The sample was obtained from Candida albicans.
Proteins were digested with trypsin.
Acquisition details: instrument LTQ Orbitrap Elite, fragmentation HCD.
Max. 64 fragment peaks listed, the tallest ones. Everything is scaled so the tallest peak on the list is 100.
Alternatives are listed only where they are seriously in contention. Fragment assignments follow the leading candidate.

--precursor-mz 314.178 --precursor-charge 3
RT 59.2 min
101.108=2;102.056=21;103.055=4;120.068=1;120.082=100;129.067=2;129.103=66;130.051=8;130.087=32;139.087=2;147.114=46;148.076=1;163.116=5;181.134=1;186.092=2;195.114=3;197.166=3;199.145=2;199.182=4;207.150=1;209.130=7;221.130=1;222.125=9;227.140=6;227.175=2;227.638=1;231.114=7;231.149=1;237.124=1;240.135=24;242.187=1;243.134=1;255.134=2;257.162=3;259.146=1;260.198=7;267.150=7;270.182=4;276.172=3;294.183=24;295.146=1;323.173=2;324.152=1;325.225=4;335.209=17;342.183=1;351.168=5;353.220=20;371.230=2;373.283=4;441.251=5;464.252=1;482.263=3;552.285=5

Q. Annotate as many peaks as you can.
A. 147.114 = y1, 294.183 = y2, 441.251 = y3, 221.130 = y3++, 371.230 = b3, 129.103 = y1-H2O, 130.087 = y1-NH3, 276.172 = y2-H2O, 552.285 = y4-H2O, 240.135 = b2-H2O, 353.220 = b3-H2O, 482.263 = b4-H2O, 102.056 = a1, 242.187 = internal KL, 243.134 = internal LE, 267.150 = internal FF-CO, 295.146 = internal FF, 101.108 = imm(K), 120.082 = imm(F)

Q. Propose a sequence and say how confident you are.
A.
  EKLEFFK, probability 0.98

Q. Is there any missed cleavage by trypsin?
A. 1 found, after K2.

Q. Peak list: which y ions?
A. y1, y2 and y3.